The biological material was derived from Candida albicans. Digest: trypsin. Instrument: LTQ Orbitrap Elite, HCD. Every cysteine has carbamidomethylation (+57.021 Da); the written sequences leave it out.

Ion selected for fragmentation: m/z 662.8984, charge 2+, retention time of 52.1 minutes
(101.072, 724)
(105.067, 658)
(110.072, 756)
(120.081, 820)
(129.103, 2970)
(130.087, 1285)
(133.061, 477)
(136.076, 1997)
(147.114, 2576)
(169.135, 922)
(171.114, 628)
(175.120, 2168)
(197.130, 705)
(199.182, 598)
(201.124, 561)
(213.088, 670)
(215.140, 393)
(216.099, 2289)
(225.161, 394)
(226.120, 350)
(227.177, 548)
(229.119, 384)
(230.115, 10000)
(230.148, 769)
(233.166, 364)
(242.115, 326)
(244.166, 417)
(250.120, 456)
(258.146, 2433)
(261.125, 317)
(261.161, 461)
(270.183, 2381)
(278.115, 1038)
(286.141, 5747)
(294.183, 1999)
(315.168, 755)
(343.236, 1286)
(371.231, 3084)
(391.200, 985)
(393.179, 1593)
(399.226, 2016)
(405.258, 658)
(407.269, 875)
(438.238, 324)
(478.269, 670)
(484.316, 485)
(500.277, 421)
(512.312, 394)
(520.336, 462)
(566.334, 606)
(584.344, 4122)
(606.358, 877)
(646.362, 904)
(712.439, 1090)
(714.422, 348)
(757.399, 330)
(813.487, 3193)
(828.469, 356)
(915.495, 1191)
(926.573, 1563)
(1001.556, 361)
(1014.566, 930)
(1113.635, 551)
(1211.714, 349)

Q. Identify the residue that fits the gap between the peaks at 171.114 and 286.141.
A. With a residue mass of 115.027, aspartate (D) matches the gap of 115.027.

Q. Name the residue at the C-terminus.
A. The residue is lysine (K).

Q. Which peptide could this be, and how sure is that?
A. IGDLITKPGSPVK
Certainty: secure

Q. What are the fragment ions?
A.
| m/z | ion |
|---|---|
| 147.114 | y1 |
| 343.236 | y3 |
| 584.344 | y6 |
| 712.439 | y7 |
| 813.487 | y8 |
| 926.573 | y9 |
| 520.336 | y10^2 |
| 1211.714 | y12 |
| 606.358 | y12^2 |
| 171.114 | b2 |
| 286.141 | b3 |
| 399.226 | b4 |
| 512.312 | b5 |
| 371.231 | b7^2 |
| 129.103 | y1-H2O |
| 130.087 | y1-NH3 |
| 566.334 | y6-H2O |
| 258.146 | a3 |
| 484.316 | a5 |
| 242.115 | int(PGS) |
| 438.238 | int(PGSPV) |

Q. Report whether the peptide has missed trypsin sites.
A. No site was missed.

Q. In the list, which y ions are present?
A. y1, y3, y6, y7, y8, y9, y10 and y12.

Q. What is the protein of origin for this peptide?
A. Ribosome dissociation factor GTPase (CAALFM_C704260WA, A0A1D8PRL2), residues 454 to 466.